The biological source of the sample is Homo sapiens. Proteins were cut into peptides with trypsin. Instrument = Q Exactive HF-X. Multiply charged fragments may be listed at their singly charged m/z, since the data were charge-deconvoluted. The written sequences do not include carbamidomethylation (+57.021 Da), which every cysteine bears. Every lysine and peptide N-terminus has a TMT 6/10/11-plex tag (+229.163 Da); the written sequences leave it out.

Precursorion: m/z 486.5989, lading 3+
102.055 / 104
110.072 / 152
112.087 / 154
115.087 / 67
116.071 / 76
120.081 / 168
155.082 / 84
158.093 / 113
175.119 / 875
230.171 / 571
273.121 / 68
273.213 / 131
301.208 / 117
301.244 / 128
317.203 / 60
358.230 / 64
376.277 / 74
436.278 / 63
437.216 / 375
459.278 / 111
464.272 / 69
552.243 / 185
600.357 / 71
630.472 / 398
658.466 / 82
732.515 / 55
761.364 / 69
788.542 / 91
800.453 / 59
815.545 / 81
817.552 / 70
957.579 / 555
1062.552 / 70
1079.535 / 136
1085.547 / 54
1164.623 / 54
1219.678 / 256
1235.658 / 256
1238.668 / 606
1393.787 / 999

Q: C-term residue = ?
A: That is arginine (R).

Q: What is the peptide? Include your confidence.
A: AKM[Oxidation]TDFDR
Confidence: very strong, 99%

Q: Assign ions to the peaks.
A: 112.087 -> immonium R-NH3, 120.081 -> immonium F, 158.093 -> y1-NH3, 175.119 -> y1, 230.171 -> cleaved tag, 273.121 -> y2-NH3, 273.213 -> a1, 301.208 -> b1, 437.216 -> y3, 552.243 -> y4, 630.472 -> a2, 658.466 -> b2, 957.579 -> b5-CH4SO, 1219.678 -> b7-CH4SO